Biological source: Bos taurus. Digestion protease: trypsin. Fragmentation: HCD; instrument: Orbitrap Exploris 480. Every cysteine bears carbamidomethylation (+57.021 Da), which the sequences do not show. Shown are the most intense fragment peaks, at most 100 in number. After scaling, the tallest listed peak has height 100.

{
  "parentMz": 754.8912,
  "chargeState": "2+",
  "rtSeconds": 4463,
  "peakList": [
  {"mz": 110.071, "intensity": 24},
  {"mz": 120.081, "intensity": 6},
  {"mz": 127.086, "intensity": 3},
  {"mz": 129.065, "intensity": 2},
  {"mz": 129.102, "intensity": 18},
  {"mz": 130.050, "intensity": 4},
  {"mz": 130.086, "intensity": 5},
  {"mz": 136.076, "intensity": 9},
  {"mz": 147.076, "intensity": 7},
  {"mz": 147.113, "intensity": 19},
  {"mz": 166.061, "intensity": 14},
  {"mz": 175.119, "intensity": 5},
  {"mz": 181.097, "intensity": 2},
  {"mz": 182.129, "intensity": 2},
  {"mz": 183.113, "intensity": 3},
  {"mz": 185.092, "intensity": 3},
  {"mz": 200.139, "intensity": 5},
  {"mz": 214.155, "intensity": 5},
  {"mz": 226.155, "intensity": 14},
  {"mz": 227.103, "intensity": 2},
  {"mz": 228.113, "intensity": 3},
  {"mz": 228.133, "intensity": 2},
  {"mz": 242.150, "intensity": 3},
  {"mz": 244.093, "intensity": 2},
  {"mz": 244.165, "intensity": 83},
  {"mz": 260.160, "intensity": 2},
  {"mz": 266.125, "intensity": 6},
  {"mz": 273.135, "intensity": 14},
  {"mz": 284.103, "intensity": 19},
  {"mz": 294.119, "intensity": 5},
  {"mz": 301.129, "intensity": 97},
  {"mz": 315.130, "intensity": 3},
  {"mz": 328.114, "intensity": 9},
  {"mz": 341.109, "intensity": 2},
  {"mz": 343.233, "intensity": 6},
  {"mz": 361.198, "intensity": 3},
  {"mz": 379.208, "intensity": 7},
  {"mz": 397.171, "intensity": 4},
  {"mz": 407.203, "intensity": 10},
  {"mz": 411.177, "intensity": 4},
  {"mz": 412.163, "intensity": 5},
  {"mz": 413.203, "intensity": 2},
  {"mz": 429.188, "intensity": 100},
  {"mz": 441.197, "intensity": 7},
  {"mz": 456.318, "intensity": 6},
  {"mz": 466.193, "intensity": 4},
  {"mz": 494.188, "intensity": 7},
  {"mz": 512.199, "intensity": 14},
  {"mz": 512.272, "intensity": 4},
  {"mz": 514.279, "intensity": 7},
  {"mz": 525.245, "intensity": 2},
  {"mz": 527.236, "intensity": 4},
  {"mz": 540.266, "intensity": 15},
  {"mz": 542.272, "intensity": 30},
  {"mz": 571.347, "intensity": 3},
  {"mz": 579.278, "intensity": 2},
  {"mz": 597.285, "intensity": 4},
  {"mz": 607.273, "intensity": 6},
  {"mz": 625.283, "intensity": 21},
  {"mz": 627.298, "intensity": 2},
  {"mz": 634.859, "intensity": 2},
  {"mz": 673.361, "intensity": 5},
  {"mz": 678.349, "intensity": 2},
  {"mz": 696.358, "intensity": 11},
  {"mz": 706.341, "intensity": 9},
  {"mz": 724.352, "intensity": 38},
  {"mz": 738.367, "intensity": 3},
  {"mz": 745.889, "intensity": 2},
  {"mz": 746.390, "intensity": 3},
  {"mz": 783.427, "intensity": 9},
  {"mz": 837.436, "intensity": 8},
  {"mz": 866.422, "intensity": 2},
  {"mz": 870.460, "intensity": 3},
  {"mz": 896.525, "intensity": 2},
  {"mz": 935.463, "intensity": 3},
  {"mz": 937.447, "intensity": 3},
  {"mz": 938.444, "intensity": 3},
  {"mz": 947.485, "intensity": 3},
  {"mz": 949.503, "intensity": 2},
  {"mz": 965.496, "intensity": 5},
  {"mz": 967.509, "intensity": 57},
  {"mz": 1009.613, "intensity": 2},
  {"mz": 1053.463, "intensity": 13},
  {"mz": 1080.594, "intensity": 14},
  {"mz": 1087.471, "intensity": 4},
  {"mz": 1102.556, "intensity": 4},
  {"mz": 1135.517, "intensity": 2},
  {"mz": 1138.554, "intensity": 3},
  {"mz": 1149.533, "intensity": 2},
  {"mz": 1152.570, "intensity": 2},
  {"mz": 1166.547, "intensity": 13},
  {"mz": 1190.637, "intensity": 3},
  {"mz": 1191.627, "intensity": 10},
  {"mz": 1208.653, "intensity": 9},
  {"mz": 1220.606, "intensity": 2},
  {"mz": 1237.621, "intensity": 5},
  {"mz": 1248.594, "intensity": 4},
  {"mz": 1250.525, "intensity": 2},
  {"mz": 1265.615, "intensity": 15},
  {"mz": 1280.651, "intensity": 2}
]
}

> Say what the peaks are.
110.07 immonium H, 129.10 y_1-H2O, 130.09 y_1-NH3, 136.08 immonium Y, 147.11 y_1, 185.09 int(PS), 214.16 int(QI-CO), 226.16 y_2-H2O, 242.15 int(QI), 244.17 y_2, 266.13 int(HQ), 273.14 a_2, 301.13 b_2, 328.11 int(PDD), 343.23 y_3, 379.21 int(HQI), 397.17 int(PSPD), 411.18 b_3-H2O, 412.16 b_3-NH3, 429.19 b_3, 441.20 int(PDDL), 456.32 y_4, 512.20 int(PSPDD), 514.28 a_4, 525.25 b_4-NH3, 527.24 b_9²⁺, 540.27 int(PDDLV), 542.27 b_4, 571.35 y_5, 625.28 int(PSPDDL), 673.36 y_12²⁺, 745.89 p-H2O²⁺, 746.39 p-H2O²⁺ isotope, 783.43 y_7, 870.46 y_8, 938.44 b_8, 949.50 y_9-H2O, 967.51 y_9, 1053.46 b_9, 1080.59 y_10, 1138.55 a_10, 1166.55 b_10, 1190.64 y_11-H2O, 1191.63 y_11-NH3, 1208.65 y_11, 1237.62 a_11, 1248.59 b_11-NH3, 1265.62 b_11

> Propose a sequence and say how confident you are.
YHQIPSPDDLVPK - 99%

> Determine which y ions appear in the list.
y1, y2, y3, y4, y5, y7, y8, y9, y10, y11 and y12.